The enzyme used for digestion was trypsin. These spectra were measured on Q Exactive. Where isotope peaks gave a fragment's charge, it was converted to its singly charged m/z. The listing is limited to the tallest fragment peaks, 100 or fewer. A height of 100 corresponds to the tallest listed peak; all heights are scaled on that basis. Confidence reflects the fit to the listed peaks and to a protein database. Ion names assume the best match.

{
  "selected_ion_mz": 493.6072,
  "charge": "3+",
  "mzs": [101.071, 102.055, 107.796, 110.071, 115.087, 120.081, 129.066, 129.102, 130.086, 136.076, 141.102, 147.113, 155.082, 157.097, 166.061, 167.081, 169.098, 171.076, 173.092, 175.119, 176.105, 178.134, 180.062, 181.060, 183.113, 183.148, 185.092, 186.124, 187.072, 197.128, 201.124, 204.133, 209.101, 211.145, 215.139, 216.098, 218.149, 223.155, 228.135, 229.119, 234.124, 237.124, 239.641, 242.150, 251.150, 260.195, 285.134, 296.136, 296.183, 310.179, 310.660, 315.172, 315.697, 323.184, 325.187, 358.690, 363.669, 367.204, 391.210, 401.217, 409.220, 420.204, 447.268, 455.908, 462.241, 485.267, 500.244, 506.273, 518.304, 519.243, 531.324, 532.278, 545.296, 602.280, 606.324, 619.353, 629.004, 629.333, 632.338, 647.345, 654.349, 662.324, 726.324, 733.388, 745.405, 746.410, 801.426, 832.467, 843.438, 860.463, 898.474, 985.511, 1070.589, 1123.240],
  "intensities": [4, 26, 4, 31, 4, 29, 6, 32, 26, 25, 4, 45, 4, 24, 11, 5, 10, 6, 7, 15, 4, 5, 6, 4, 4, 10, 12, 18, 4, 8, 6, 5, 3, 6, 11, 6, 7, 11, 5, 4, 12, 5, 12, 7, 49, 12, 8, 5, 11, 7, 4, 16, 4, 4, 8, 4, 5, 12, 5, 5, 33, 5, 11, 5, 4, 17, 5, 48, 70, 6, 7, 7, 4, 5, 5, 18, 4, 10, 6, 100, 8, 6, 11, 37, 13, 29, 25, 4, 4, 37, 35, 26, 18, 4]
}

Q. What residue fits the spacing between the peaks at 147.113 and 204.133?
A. Between the peaks lies a gap of 57.020, matching glycine (G), for which the residue mass is 57.021.

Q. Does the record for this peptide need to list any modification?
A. Modifications to report: none.

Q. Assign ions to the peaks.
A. 147.113 y1 +K; 204.133 y2 +G; 447.268 y4 +SR; 518.304 y5 +A; 647.345 y6 +E; 746.410 y7 +V; 860.463 y8 +N; 1070.589 y10 +PI; 251.150 b2 +LH; 409.220 b4 +GT; 506.273 b5 +P; 619.353 b6 +I; 310.179 b6^2+; 733.388 b7 +N; 367.204 b7^2+; 832.467 b8 +V; 129.102 y1-18; 130.086 y1-17; 186.124 y2-18; 629.333 y6-18; 315.172 y6-18^2+; 843.438 y8-17; 606.324 y12-17^2+; 391.210 b4-18; 358.690 b7-17^2+; 223.155 a2; 183.148 int(PI-28); 201.124 int(VE-28); 211.145 int(PI); 228.135 int(IN); 229.119 int(VE); 296.136 int(HGT); 325.187 int(PIN); 102.055 imm. E; 110.071 imm. H

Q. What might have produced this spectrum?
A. LHGTPINVEASRGK (secure, 99%)

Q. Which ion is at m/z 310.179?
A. Identity of m/z 310.179: b6^2+ - the first 6 residues (LHGTPI), charge 2+.

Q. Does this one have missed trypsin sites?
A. Yes, 1; the enzyme did not cut after R12.

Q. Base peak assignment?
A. At m/z 647.345: y6, corresponding to the last 6 residues (EASRGK), charge 1+.

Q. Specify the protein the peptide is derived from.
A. RNA-binding motif protein 4.3 (rbm4.3, Q6NXC1), residues 60 to 73.